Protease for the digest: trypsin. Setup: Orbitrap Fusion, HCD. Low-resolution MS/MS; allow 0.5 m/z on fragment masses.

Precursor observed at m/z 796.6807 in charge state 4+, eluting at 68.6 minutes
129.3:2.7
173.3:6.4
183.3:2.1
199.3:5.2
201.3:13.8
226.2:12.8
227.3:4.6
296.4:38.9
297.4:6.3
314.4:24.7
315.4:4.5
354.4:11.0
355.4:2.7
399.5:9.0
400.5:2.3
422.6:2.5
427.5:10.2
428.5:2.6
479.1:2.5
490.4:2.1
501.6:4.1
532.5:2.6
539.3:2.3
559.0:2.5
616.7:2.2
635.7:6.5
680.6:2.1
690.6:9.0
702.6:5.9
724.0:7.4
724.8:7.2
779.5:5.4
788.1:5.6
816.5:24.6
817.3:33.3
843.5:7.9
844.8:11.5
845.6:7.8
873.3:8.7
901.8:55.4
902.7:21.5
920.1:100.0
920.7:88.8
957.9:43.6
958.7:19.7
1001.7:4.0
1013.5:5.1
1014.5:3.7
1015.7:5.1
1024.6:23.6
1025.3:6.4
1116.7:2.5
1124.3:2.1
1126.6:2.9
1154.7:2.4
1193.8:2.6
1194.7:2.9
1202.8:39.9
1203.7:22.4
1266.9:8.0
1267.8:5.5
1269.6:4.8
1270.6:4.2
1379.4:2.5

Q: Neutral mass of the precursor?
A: Neutral mass: 3182.694 Da; formula: (m/z − 1.00728) × 4.

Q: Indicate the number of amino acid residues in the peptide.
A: The peptide has 29 residues.

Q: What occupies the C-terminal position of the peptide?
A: K (lysine).

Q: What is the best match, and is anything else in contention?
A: ISILPQKPYNDIGIGQSQDDSIVGLRQTK
Assignment confidence: 0.99

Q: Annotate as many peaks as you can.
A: 920.1 is y25³⁺; 901.8 is y17²⁺; 957.9 is y26³⁺ or y18²⁺; 1202.8 is y22²⁺; 296.4 is b3-H2O; 314.4 is b3; 816.5 is y15²⁺; 1024.6 is y28³⁺; 201.3 is b2; 427.5 is b4; 399.5 is a4; 873.3 is y16²⁺; 1266.9 is y23²⁺; 724.0 is y13²⁺; 173.3 is a2; 702.6 is y6; 788.1 is y14²⁺; 1015.7 is y19²⁺; 1269.6 is b11; 1270.6 is b11 M+1; 501.6 is y9²⁺; 1001.7 is y9; 129.3 is y1-H2O; 428.5 is b4 M+1; 532.5 is y4; 559.0 is y10²⁺; 1379.4 is y25²⁺; 1116.7 is y10; 1154.7 is b10; 616.7 is y11²⁺; 680.6 is y12²⁺; 183.3 is b2-H2O

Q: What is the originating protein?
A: Rap guanine nucleotide exchange factor 2 (Rapgef2, Q8CHG7), residues 542 to 570.

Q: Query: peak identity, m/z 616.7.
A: m/z 616.7 is labelled y11²⁺, which refers to the last 11 residues (DDSIVGLRQTK), charge 2+.

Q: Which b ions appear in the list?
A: b2, b3, b4, b10 and b11.